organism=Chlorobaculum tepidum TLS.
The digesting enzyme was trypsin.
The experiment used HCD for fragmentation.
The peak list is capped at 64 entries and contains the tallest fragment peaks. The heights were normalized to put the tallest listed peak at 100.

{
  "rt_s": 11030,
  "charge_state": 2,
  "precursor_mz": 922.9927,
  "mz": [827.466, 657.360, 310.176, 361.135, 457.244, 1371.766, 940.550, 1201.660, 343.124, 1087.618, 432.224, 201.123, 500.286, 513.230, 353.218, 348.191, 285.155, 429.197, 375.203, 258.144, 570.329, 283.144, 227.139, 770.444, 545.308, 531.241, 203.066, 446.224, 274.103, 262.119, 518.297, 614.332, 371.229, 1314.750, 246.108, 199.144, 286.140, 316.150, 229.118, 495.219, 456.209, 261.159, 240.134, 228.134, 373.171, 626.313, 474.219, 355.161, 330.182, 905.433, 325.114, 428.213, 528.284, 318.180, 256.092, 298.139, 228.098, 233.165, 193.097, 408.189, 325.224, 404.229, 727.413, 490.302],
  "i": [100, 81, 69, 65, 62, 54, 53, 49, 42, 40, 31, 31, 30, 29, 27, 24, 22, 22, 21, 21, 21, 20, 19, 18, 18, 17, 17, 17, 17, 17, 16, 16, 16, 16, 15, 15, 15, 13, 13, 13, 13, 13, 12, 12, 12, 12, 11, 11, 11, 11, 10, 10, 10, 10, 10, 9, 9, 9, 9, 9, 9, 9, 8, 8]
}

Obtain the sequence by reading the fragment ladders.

The precursor ion at m/z 922.9927 carries charge 2+, so its neutral mass is 1843.971 Da.

With water plus a proton (19.018) as the starting point, the y ladder from the C-terminus reads:
y2 310.176: +291.158 = perhaps K + Y (order unknown)
y3 457.244: +147.068 = F
y4 570.329: +113.085 = L/I
y5 657.360: +87.031 = S
y6 770.444: +113.084 = L/I
y7 827.466: +57.022 = G
y8 940.550: +113.084 = L/I
y9 1087.618: +147.068 = F
y10 1201.660: +114.042 = N
y11 1314.750: +113.090 = L/I
y12 1371.766: +57.016 = G
Last y -> MH+ (whole peptide): 473.21 = a gap, not read here

With a proton (1.007) as the starting point, the b ladder from the N-terminus reads:
b 246.108: +245.101 = perhaps M + N (order unknown)
b 361.135: +115.027 = D
b 474.219: +113.084 = L/I
b 531.241: +57.022 = G
b 905.433: +374.192 = a gap, not read here

From these steps alone: (245.101 Da)DLGLNFLGLSLF(291.158 Da). I and L are not distinguished.

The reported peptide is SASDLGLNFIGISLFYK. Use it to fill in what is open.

245.101 = SAS (calculated 245.101)
291.158 = YK (calculated 291.158)
Peptide mass: 1843.972 Da (calculated).

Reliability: confident, 99%
Annotated peaks: y7 at 827.47, y5 at 657.36, y2 at 310.18, b4 at 361.14, y3 at 457.24, y12 at 1371.77, y8 at 940.55, y10 at 1201.66, b4-18 at 343.12, y9 at 1087.62, internal GLNF at 432.22, internal IS at 201.12, b6-18 at 513.23, internal SLF at 348.19, internal GLN at 285.16, internal LNF at 375.20, internal GIS at 258.14, y4 at 570.33, y6 at 770.44, b6 at 531.24, internal SD at 203.07, a5 at 446.22, internal ASD at 274.10, internal NF at 262.12, internal IGIS at 371.23, y11 at 1314.75, b3 at 246.11, internal DLG at 286.14, internal SDL at 316.15, internal DL at 229.12, b5-18 at 456.21, internal FI at 261.16, internal GIS-18 at 240.13, internal LN at 228.13, internal SDLG at 373.17, b7-18 at 626.31, b5 at 474.22, internal SLF-18 at 330.18, b9 at 905.43, internal FIG at 318.18, internal ASD-18 at 256.09, internal SDL-18 at 298.14, b3-18 at 228.10, internal FI-28 at 233.17